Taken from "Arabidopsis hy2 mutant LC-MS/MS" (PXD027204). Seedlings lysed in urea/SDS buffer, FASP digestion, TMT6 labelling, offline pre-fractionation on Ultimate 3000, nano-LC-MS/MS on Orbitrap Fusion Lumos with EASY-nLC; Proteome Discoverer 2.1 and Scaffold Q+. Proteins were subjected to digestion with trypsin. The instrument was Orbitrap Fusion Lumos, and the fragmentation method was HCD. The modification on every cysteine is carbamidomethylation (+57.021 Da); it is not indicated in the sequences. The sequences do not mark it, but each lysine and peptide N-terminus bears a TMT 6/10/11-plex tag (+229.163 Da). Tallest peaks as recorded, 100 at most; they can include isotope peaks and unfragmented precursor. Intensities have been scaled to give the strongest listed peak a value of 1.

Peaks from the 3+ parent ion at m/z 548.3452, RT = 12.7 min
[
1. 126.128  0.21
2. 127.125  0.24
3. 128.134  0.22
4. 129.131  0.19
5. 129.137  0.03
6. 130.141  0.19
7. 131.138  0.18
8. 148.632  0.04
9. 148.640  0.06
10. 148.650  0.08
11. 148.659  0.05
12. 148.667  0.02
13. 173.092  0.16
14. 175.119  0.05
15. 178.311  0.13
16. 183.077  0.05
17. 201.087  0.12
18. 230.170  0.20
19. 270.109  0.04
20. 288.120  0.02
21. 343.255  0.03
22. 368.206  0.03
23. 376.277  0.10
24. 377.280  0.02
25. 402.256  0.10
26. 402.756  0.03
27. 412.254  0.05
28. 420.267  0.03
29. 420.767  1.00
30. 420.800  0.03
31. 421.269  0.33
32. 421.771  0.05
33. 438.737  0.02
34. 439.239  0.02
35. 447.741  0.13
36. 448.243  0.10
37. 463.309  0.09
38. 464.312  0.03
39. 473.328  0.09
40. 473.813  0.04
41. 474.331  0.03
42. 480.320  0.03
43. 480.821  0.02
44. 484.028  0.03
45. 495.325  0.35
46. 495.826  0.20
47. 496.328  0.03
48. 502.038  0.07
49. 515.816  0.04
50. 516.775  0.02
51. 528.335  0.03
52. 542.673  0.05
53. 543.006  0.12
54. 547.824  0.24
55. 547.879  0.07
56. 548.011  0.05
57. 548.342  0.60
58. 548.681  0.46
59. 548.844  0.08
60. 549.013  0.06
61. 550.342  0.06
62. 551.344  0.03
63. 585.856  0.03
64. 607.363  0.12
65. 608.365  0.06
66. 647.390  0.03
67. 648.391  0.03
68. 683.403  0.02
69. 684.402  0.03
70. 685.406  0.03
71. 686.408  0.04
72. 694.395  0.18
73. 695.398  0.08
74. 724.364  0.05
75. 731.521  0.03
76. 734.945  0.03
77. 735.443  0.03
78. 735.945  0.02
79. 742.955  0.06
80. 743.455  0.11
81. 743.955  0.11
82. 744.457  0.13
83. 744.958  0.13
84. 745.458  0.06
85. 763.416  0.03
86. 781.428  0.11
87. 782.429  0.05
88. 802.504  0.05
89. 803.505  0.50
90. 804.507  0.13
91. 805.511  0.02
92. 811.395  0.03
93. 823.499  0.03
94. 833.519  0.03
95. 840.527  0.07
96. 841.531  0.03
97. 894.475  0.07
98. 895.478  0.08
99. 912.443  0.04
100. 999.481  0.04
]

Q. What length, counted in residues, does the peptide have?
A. Length: 8 residues.

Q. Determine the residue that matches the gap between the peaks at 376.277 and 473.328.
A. The residue matching the gap of 97.051 is proline (P), residue mass 97.053.

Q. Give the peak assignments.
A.
126.128	reporter
127.125	reporter
128.134	reporter
129.131	reporter
129.137	reporter
130.141	reporter
131.138	reporter
230.170	cleaved tag
368.206	internal PNR
376.277	y1
377.280	y1 13C
402.256	b3 2+
402.756	b3 2+ 13C
412.254	y5-NH3 2+
420.767	y5 2+
421.269	y5 2+ 13C
421.771	y5 2+ 13C2
473.328	y2
474.331	y2 13C
542.673	precursor-NH3 3+
548.342	precursor 3+
548.681	precursor 3+ 13C
549.013	precursor 3+ 13C2
585.856	b6 2+
648.391	y7-NH3 2+
803.505	b3
804.507	b3 13C
805.511	b3 13C2
823.499	y5-NH3
840.527	y5
841.531	y5 13C

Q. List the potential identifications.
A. TKDPNRPK (fairly confident, 85%)

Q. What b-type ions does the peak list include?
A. b3 and b6.